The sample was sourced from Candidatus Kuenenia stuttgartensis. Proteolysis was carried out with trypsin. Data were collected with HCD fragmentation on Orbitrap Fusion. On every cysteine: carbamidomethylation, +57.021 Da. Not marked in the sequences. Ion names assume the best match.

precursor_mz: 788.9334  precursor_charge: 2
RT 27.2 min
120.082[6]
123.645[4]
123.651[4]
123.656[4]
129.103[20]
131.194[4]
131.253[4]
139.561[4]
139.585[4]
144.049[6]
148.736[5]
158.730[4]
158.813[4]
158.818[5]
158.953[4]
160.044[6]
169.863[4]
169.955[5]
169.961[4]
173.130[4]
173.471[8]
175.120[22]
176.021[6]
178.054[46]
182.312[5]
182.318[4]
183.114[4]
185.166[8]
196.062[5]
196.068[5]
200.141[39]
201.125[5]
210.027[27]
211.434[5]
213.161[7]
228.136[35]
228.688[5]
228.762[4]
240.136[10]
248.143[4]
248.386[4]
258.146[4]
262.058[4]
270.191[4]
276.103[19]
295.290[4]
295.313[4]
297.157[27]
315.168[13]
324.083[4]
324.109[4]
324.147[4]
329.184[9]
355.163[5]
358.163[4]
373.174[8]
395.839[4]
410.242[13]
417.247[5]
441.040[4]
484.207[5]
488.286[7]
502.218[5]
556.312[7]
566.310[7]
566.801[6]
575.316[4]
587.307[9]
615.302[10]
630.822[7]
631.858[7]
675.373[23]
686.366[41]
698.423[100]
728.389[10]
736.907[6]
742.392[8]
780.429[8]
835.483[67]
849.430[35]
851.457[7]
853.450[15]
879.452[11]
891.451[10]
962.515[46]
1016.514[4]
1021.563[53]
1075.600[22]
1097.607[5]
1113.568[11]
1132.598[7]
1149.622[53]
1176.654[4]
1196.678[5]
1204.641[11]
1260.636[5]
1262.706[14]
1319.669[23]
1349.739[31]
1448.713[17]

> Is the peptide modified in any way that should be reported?
No reportable modification.

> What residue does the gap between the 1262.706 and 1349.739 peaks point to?
Taking the difference yields 87.033, in agreement with serine (S), residue mass 87.032.

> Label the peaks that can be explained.
- IS-CO internal, 173.130
- y1, 175.120
- IS-H2O internal, 183.114
- a2, 200.141
- IS internal, 201.125
- b2, 228.136
- b3-H2O, 297.157
- b3, 315.168
- WH internal, 324.147
- SIQ internal, 329.184
- b4-H2O, 410.242
- y3, 417.247
- y4, 488.286
- b5, 556.312
- y9-H2O^2+, 566.310
- y9-NH3^2+, 566.801
- y9^2+, 575.316
- y10^2+, 631.858
- y11^2+, 675.373
- y6, 698.423
- b6, 742.392
- parent-NH3^2+, 780.429
- y7, 835.483
- a7, 851.457
- b7, 879.452
- y8, 1021.563
- y9-NH3, 1132.598
- y9, 1149.622
- y10, 1262.706
- y11, 1349.739

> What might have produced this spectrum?
NISIQWHPLALER (very strong, 99%)
Further peaks fit a co-eluting peptide: KEDEILYPWIDR, charge 2, m/z 788.90; its peaks: b2 258.146, b3 373.174, b4 502.218, b5 615.302, y5 686.366, b6 728.389, y6 849.430, b7 891.451, y7 962.515, y8 1075.600, y9 1204.641, y10 1319.669, y11 1448.713